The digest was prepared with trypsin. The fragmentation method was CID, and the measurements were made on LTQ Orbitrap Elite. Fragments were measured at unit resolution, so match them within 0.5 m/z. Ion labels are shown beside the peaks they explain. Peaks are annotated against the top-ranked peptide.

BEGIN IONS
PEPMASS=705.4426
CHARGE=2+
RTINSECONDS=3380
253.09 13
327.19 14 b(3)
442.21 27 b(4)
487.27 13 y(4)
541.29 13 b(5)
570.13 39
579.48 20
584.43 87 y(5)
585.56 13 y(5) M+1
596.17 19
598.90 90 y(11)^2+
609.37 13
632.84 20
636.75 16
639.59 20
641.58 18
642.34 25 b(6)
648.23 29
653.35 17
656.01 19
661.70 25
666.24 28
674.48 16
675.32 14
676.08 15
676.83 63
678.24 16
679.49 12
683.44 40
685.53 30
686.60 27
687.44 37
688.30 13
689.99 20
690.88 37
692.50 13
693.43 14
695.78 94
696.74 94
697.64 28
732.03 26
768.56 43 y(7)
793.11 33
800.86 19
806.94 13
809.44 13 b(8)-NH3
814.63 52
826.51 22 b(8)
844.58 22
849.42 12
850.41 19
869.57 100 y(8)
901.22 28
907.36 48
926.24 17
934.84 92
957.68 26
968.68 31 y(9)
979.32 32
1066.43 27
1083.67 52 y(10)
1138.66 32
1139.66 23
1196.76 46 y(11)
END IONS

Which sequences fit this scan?
#1 NVLDVTAIPVLKK (0.99)

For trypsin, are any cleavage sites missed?
Uncut after K12; total 1.

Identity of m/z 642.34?
Assignment for m/z 642.34: b(6), i.e. the first 6 residues (NVLDVT), charge 1+.

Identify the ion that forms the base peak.
Assignment for m/z 869.57: y(8), i.e. the last 8 residues (TAIPVLKK), charge 1+.